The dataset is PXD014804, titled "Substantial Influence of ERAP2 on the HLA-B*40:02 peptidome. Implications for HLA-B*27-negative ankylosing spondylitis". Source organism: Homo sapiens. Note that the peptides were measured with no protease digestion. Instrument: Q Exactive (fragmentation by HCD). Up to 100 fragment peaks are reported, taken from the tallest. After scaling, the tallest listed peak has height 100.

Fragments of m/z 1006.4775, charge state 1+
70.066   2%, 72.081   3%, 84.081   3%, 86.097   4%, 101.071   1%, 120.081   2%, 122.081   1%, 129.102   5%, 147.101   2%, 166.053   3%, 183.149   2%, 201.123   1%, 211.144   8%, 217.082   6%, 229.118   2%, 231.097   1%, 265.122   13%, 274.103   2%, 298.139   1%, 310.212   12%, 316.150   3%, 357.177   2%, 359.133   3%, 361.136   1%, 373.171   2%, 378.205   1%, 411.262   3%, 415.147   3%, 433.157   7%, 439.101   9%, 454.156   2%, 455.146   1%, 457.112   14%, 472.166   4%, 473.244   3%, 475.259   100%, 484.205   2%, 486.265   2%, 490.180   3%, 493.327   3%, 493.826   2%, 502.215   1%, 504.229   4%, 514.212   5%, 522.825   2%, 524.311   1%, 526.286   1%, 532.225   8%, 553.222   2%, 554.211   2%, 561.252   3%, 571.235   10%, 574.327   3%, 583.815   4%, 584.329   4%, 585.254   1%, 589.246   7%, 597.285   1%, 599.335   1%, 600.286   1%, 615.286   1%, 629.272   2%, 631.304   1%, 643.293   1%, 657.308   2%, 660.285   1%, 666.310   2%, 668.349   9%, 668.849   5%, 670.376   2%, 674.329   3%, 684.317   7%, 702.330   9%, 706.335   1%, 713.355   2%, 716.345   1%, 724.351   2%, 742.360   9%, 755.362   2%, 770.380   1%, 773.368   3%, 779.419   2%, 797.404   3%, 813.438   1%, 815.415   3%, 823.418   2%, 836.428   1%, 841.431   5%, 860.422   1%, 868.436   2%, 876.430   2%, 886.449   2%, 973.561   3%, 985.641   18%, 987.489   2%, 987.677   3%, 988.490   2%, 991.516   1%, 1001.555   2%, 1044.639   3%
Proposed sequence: SETDVPLVM[Oxidation], 0.99
Modifications: oxidation on M9
Formula: C42H71N9O17S
Bonds covered: 6 of 8
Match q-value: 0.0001
Protein: Centrosomal protein of 295 kDa (CEP295, Q9C0D2)
Protein's organism: Homo sapiens
Observed mass: 1005.470 Da
Residues the ladder does not order: S1-E2, T3-D4
Fragment matches: 70.07 Imm-P, 72.08 Imm-V, 86.10 Imm-L/I, 166.05 y1, 183.15 int(PL-CO), 201.12 y2-CH4SO, 211.14 int(PL), 217.08 b2, 231.10 int(ET), 265.12 y2, 298.14 int(TDV-H2O), 310.21 int(VPL), 316.15 int(TDV), 378.21 y3, 411.26 y4-CH4SO, 415.15 b4-H2O, 433.16 b4, 475.26 y4, 504.23 a5, 514.21 b5-H2O, 532.23 b5, 574.33 y5, 629.27 b6, 724.35 b7-H2O, 742.36 b7, 813.44 a8, 823.42 b8-H2O, 841.43 b8